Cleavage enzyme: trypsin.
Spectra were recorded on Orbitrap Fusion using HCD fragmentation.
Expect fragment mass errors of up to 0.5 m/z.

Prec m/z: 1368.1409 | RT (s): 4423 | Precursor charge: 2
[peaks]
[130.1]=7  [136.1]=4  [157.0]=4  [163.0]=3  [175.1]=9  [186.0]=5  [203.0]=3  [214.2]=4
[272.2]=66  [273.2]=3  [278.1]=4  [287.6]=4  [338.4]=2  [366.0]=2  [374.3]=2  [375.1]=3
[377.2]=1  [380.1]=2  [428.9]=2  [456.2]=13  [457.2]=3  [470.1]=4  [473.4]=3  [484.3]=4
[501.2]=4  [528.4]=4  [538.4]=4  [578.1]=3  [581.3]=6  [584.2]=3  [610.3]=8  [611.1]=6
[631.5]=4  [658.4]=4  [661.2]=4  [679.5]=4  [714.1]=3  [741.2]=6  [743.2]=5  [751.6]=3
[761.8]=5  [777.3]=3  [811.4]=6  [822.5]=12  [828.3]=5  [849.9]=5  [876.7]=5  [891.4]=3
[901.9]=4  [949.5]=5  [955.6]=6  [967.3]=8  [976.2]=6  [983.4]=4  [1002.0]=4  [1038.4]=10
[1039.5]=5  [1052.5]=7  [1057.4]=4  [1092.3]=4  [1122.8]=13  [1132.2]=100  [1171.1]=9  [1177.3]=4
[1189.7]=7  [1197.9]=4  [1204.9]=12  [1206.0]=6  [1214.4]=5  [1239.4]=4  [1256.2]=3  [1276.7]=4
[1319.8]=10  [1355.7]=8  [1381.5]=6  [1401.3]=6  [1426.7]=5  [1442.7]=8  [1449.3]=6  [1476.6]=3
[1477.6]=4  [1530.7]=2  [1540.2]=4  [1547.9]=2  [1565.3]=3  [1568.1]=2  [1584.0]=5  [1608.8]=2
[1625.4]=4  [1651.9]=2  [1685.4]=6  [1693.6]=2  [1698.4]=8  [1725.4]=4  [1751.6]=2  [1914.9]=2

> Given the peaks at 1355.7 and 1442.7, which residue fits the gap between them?
The gap amounts to 87.0; the matching residue is serine (S) at residue mass 87.0.

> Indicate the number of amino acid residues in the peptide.
29 amino acid residues.

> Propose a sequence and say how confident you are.
GGPFNPGSGGPLPASSPSSFDGPSPPDPR (secure, 99%)

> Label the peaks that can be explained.
  175.1 y1+
  272.2 y2+
  484.3 y4+
  581.3 y5+
  822.5 y8+
  1355.7 y13+
  1442.7 y14+
  1132.2 y24++
  714.1 b8+
  828.3 b10+
  1038.4 b12+
  1477.6 b17+
  1651.9 b19+
  456.2 b5-NH3+
  610.3 b7-NH3+
  811.4 b10-NH3+
  1276.7 b15-NH3+
  743.2 a9+
  457.2 b5-NH3+ isotope
  1039.5 b12+ isotope

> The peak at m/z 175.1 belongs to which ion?
It is y1+ at m/z 175.1: the last residue (R), charge 1+.